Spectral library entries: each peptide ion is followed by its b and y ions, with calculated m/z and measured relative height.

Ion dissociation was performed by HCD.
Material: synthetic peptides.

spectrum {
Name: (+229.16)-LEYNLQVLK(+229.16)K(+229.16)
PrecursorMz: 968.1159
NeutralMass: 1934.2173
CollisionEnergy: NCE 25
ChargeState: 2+
343.254  559 <b1>
376.276  989 <y1>
472.297  799 <b2>
635.360  440 <b3>
732.471  490 <y8++>
733.534  729 <y2>
749.403  410 <b4>
780.482  839 <b9++>
796.992  450 <y9++>
846.618  999 <y3>
990.546  629 <b6>
1073.745  519 <y5>
1089.614  599 <b7>
1186.829  430 <y6>
1202.698  609 <b8>
1300.872  460 <y7>
1463.935  689 <y8>
1559.956  370 <b9>
1592.978  360 <y9>
}

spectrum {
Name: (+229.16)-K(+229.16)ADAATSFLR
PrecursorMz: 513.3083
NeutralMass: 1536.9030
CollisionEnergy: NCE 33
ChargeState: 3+
175.119  390 <y1>
288.203  10 <y2>
294.218  90 <b1++>
329.736  60 <b2++>
387.250  999 <b3++>
422.768  80 <b4++>
435.271  10 <y3>
458.287  100 <b5++>
508.811  120 <b6++>
522.303  20 <y4>
552.327  330 <b7++>
623.351  30 <y5>
625.861  230 <b8++>
682.403  110 <b9++>
694.388  30 <y6>
765.425  170 <y7>
880.452  20 <y8>
951.489  20 <y9>
}

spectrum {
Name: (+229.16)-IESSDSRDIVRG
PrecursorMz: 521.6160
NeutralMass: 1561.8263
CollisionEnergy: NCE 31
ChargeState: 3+
331.209  10 <y3>
343.254  20 <b1>
401.730  999 <y7++>
444.293  30 <y4>
472.297  30 <b2>
546.276  20 <y10++>
559.320  50 <y5>
560.278  30 <b8++>
616.820  20 <b9++>
646.361  10 <b4>
666.354  20 <b10++>
761.388  340 <b5>
}

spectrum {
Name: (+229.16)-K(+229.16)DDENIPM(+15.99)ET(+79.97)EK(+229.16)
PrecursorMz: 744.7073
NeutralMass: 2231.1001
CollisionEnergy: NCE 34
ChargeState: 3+
351.731  130 <b2++>
376.276  190 <y1>
409.245  340 <b3++>
473.766  120 <b4++>
505.318  170 <y2>
530.787  999 <b5++>
587.329  699 <b6++>
635.856  60 <b7++>
702.455  20 <b2>
709.374  40 <b8++>
773.895  20 <b9++>
817.482  50 <b3>
946.525  20 <b4>
1059.463  50 <y6>
1060.568  200 <b5>
1173.652  170 <b6>
}

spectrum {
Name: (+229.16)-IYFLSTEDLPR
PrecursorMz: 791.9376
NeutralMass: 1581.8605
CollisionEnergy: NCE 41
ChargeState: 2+
175.119  539 <y1>
272.172  460 <y2>
343.254  649 <b1>
385.256  999 <y3>
500.283  150 <y4>
506.318  519 <b2>
629.325  30 <y5>
653.386  490 <b3>
730.373  30 <y6>
766.470  220 <b4>
817.405  80 <y7>
853.502  110 <b5>
930.489  70 <y8>
954.550  30 <b6>
1077.557  80 <y9>
1083.592  30 <b7>
1198.619  150 <b8>
1240.621  140 <y10>
}